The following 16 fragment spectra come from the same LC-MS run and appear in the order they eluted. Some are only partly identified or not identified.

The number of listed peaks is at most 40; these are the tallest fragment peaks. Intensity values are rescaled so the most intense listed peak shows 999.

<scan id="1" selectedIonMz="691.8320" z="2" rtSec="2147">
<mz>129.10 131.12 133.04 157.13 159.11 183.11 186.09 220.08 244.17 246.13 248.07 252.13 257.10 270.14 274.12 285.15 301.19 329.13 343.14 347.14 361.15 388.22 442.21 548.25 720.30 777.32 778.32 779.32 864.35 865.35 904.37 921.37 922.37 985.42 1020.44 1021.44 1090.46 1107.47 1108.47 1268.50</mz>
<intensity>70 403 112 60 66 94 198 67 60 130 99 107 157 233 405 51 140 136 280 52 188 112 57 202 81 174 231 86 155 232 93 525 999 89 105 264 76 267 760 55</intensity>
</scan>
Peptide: GQVLDEEHNDVK
Conf.: fairly high
Alternatives: none close
Theoretical neutral mass: 1381.6474 Da
Interpreted peaks: 186.09 [b2]; 985.42 [y8]; 129.10 [y1-H2O]; 285.15 [b3]

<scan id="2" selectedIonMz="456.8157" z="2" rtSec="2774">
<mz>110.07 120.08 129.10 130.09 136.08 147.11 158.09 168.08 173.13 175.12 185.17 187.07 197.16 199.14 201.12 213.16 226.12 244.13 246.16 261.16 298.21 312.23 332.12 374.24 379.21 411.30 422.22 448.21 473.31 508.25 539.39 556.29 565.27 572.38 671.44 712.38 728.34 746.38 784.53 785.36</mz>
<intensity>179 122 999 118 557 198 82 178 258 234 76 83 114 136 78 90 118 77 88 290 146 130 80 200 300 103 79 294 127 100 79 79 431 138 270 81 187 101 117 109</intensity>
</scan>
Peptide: KLVVVINK
Conf.: high
Alternatives: none close
Theoretical neutral mass: 911.6168 Da
Interpreted peaks: 129.10 [y1-H2O]; 261.16 [y2]; 671.44 [y6]; 374.24 [y3]; 147.11 [y1]; 298.21 [int VVV]; 572.38 [y5]; 312.23 [int LVV]; 473.31 [y4]; 130.09 [y1-NH3]; 784.53 [y7]; 411.30 [int LVVV]; 539.39 [b5]; 244.13 [y2-NH3]

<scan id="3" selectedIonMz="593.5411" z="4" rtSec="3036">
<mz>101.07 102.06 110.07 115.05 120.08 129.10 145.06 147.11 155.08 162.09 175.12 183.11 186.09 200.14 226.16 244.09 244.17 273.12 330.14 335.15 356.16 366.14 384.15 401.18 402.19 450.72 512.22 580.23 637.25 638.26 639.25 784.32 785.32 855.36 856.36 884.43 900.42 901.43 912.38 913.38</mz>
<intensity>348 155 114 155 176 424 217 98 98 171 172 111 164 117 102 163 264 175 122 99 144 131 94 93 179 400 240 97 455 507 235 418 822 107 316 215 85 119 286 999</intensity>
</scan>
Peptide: GGEVNLNMEDHRQEQYVKPK
Conf.: fairly high
Alternatives: none close
Theoretical neutral mass: 2370.1386 Da
Interpreted peaks: 129.10 [y1-H2O]; 101.07 [Imm-Q]; 244.17 [y2]; 244.09 [b3]; 115.05 [b2]; 102.06 [Imm-E]; 901.43 [y14++]; 110.07 [Imm-H]; 226.16 [y2-H2O]; 147.11 [y1]

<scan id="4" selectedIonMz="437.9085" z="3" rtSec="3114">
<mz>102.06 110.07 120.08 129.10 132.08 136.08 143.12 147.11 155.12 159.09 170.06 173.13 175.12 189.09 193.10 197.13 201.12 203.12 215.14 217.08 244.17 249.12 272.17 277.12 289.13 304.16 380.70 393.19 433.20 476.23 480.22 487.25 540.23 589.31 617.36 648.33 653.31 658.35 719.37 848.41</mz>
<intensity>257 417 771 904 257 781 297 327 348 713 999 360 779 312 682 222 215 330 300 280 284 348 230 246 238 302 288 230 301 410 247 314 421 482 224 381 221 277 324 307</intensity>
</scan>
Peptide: VMLGGPVEEKPR
Conf.: medium
Alternatives: none close
Interpreted peaks: 175.12 [y1]; 203.12 [a2]; 658.35 [y5]; 102.06 [Imm-E]; 272.17 [y2]
Likely co-fragmented peptide: WFEEASKEER (3+, m/z 437.54): 304.16 [y2]; 433.20 [y3]; 648.33 [y5]; 719.37 [y6]; 848.41 [y7]

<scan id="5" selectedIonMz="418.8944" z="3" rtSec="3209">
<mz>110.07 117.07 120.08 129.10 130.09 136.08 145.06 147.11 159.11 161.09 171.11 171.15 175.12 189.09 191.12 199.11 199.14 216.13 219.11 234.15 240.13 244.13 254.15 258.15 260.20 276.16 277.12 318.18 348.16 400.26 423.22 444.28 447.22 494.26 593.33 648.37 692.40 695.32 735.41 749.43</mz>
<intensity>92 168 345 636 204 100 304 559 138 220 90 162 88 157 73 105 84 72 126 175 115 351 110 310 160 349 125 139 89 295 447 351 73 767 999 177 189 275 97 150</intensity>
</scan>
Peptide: VSVDHNITLEK
Conf.: low
Alternatives: none close
Interpreted peaks: 129.10 [y1-H2O]; 147.11 [y1]; 276.16 [y2]; 258.15 [y2-H2O]; 130.09 [y1-NH3]; 159.11 [a2]; 110.07 [Imm-H]

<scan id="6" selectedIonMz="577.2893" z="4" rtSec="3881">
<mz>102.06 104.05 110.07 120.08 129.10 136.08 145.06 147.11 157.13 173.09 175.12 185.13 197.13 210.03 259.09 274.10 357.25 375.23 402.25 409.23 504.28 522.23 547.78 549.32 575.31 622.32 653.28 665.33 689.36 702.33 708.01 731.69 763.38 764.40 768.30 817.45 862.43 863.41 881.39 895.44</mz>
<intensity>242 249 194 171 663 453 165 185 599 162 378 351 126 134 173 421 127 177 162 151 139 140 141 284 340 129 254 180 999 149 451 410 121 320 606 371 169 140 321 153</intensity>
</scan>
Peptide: LAEELRQEQDNYKNAESLR
Conf.: high
Alternatives: none close
Theoretical neutral mass: 2305.1299 Da
Interpreted peaks: 689.36 [y6]; 157.13 [a2]; 136.08 [Imm-Y]; 708.01 [y17+++]; 731.69 [y18+++]; 175.12 [y1]; 817.45 [y7]; 185.13 [b2]; 575.31 [y5]; 102.06 [Imm-E]; 375.23 [y3]; 259.09 [int EE]; 409.23 [y7++]; 547.78 [y9++]; 504.28 [y4]

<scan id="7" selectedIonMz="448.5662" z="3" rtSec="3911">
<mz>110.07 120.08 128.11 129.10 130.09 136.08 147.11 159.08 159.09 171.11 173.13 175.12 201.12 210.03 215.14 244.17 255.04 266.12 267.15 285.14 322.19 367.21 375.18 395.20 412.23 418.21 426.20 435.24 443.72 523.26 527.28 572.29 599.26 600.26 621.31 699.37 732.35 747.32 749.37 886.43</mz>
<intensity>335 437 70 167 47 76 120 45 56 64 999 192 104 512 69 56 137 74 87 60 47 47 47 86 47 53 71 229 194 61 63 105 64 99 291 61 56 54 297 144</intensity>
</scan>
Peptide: SITGVHQWPYR
Conf.: high
Alternatives: none close
Theoretical neutral mass: 1342.6782 Da
Interpreted peaks: 173.13 [a2]; 110.07 [Imm-H]; 749.37 [y5]; 621.31 [y4]; 435.24 [y3]; 443.72 [y6++]; 175.12 [y1]; 886.43 [y6]; 572.29 [y9++]; 201.12 [b2]; 395.20 [int TGVH]; 136.08 [Imm-Y]; 266.12 [int HQ]; 215.14 [int IT]; 732.35 [y5-NH3]; 159.09 [Imm-W]; 418.21 [y3-NH3]; 159.08 [int TG]

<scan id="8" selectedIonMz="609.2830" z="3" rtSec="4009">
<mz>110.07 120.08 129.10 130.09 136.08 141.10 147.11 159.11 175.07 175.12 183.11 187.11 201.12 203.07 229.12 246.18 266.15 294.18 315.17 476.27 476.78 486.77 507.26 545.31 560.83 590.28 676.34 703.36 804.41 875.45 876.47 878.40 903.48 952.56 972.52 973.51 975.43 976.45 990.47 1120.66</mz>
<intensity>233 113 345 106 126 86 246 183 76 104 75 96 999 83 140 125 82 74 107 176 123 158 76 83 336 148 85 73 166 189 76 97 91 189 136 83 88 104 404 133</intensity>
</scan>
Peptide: SDIEKDIM(ox)SDTSGHFK
Conf.: fairly high
Alternatives: none close
Theoretical neutral mass: 1824.8200 Da
Interpreted peaks: 129.10 [y1-H2O]; 147.11 [y1]; 110.07 [Imm-H]; 120.08 [Imm-F]; 130.09 [y1-NH3]; 878.40 [y8]; 676.34 [y6]; 203.07 [b2]; 175.07 [a2]; 294.18 [y2]

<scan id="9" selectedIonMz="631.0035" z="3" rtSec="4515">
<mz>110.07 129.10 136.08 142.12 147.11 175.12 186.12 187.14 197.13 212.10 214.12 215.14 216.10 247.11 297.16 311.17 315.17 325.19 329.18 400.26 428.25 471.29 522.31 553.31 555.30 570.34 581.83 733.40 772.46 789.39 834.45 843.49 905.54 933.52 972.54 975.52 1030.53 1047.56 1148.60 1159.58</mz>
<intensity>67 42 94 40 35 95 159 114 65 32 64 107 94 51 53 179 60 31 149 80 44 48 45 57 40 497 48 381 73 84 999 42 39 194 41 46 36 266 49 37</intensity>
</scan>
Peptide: QYYTLLHEAPLHLHR
Conf.: fairly high
Alternatives: none close
Theoretical neutral mass: 1889.9901 Da
Interpreted peaks: 175.12 [y1]; 136.08 [Imm-Y]; 772.46 [y6]; 110.07 [Imm-H]; 843.49 [y7]; 972.54 [y8]; 555.30 [y9++]

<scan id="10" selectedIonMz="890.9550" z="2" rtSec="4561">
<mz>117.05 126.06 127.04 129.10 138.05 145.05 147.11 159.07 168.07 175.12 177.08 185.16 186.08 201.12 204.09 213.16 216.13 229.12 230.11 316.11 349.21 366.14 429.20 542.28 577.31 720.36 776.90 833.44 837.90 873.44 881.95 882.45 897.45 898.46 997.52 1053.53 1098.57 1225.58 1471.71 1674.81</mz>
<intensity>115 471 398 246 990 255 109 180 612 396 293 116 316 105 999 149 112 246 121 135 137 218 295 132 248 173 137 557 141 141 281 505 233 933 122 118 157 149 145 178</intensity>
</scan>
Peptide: DLISKTEEYEELRR
Conf.: fairly high
Alternatives: none close
Theoretical neutral mass: 1779.9003 Da
Interpreted peaks: 898.46 [b8-H2O]; 833.44 [y13++]; 882.45 [prec-NH3++]; 175.12 [y1]; 881.95 [prec-H2O++]; 229.12 [b2]; 720.36 [y11++]; 776.90 [y12++]; 201.12 [a2]

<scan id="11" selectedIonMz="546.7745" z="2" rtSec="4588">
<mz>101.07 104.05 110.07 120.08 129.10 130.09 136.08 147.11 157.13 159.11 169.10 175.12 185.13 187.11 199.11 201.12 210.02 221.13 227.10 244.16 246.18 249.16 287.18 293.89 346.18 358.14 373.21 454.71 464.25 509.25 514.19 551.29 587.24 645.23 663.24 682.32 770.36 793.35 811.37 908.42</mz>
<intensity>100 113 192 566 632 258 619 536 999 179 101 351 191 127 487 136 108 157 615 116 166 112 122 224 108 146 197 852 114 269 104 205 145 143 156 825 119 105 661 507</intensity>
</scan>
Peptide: AIPEMSSMVK
Conf.: high
Alternatives: none close
Theoretical neutral mass: 1091.5355 Da
Interpreted peaks: 157.13 [a2]; 454.71 [y8++]; 682.32 [y6]; 811.37 [y7]; 129.10 [y1-H2O]; 227.10 [int PE]; 147.11 [y1]; 908.42 [y8]; 199.11 [int PE-CO]; 130.09 [y1-NH3]; 551.29 [y5]; 185.13 [b2]; 246.18 [y2]; 663.24 [int PEMSSM]; 358.14 [int PEM]; 464.25 [y4]; 104.05 [Imm-M]; 793.35 [y7-H2O]

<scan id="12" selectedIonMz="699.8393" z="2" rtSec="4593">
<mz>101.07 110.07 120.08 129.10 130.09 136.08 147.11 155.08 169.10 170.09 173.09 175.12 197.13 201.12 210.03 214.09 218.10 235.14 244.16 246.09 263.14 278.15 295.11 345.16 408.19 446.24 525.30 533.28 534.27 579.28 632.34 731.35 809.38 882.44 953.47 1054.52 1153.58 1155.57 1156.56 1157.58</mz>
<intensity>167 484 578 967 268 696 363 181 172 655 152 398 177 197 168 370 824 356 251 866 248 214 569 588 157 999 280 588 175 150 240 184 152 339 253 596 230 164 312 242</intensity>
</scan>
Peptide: NMVTASYVSPAMK
Conf.: high
Alternatives: none close
Theoretical neutral mass: 1397.6683 Da
Interpreted peaks: 446.24 [y4]; 129.10 [y1-H2O]; 246.09 [b2]; 218.10 [a2]; 136.08 [Imm-Y]; 1054.52 [y10]; 345.16 [b3]; 533.28 [y5]; 147.11 [y1]; 235.14 [int YV-CO]; 882.44 [y8]; 130.09 [y1-NH3]; 953.47 [y9]; 263.14 [int YV]; 632.34 [y6]; 1153.58 [y11]; 278.15 [y2]; 201.12 [int VT]; 155.08 [int TA-H2O]; 169.10 [int PA]; 173.09 [int TA]

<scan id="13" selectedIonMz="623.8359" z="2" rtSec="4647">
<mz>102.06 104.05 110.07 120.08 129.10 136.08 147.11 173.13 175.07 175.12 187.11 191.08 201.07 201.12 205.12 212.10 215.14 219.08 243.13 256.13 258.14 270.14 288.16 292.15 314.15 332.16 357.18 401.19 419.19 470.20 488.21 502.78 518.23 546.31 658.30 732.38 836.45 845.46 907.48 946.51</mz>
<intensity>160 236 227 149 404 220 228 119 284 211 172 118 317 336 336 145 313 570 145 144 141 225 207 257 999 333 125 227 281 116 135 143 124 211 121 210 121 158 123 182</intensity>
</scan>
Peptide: IEPADAYVLQK
Conf.: fairly high
Alternatives: none close
Theoretical neutral mass: 1245.6605 Da
Interpreted peaks: 129.10 [y1-H2O]; 215.14 [a2]; 147.11 [y1]; 136.08 [Imm-Y]; 102.06 [Imm-E]; 243.13 [b2]; 502.78 [y9++]; 258.14 [y2-NH3]; 907.48 [y8]; 836.45 [y7]

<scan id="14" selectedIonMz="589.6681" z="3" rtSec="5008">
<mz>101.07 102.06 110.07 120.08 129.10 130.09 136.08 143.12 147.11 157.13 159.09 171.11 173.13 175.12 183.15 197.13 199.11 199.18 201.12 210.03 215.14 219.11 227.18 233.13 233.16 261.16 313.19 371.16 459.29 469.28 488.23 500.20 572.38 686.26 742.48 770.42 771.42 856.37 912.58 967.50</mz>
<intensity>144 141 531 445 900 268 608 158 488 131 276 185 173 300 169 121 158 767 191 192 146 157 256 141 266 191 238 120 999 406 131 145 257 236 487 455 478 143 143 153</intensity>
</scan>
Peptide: ILPTGDEEGIGIIPSKK
Conf.: fairly high
Alternatives: none close
Theoretical neutral mass: 1765.9826 Da
Interpreted peaks: 459.29 [y4]; 129.10 [y1-H2O]; 199.18 [a2]; 147.11 [y1]; 742.48 [y7]; 130.09 [y1-NH3]; 572.38 [y5]; 227.18 [b2]; 313.19 [int PSK]; 500.20 [int PTGDE]; 912.58 [y9]; 102.06 [Imm-E]; 371.16 [int PTGD]

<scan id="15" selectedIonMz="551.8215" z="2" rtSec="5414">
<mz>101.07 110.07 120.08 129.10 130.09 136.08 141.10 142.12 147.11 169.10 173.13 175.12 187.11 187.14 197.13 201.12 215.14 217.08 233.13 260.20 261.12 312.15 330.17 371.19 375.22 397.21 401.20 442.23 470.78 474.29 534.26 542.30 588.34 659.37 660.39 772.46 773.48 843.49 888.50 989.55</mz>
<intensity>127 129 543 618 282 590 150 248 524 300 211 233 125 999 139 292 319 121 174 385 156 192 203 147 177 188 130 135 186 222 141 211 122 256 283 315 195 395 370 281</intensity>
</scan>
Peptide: ITDLSVVDIK
Conf.: high
Alternatives: none close
Theoretical neutral mass: 1101.6281 Da
Interpreted peaks: 187.14 [a2]; 129.10 [y1-H2O]; 147.11 [y1]; 260.20 [y2]; 888.50 [y8]; 215.14 [b2]; 169.10 [int SV-H2O]; 201.12 [int LS]; 660.39 [y6]; 130.09 [y1-NH3]; 989.55 [y9]; 474.29 [y4]; 173.13 [int LS-CO]; 330.17 [b3]; 773.48 [y7]; 312.15 [b3-H2O]; 375.22 [y3]; 197.13 [b2-H2O]; 401.20 [int SVVD]; 187.11 [int SV]; 217.08 [int TD]

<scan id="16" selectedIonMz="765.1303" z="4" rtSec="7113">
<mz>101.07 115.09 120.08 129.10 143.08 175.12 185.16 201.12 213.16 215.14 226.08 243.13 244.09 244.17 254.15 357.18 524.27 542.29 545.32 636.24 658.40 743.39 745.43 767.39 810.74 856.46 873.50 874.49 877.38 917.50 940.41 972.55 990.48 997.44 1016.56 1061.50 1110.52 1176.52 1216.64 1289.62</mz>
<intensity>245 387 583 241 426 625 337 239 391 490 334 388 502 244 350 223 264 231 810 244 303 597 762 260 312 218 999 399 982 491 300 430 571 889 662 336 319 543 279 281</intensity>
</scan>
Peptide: AAENELMDANDRLNELSAQVQSLGGQKR
Conf.: fairly high
Alternatives: none close
Theoretical neutral mass: 3056.4945 Da
Interpreted peaks: 873.50 [y8]; 545.32 [y5]; 745.43 [y7]; 175.12 [y1]; 972.55 [y9]; 143.08 [b2]; 115.09 [a2]; 810.74 [y22+++]; 658.40 [y6]; 101.07 [Imm-Q]; 357.18 [int NEL]; 856.46 [y8-NH3]

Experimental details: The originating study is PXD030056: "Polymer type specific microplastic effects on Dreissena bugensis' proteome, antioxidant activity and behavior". Sample origin: Dreissena rostriformis bugensis. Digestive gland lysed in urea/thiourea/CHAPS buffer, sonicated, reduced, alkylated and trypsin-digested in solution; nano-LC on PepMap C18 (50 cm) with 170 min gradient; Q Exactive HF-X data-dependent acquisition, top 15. Sample details: material: digestive gland. Protease used: trypsin. Instrument used: Q Exactive HF-X.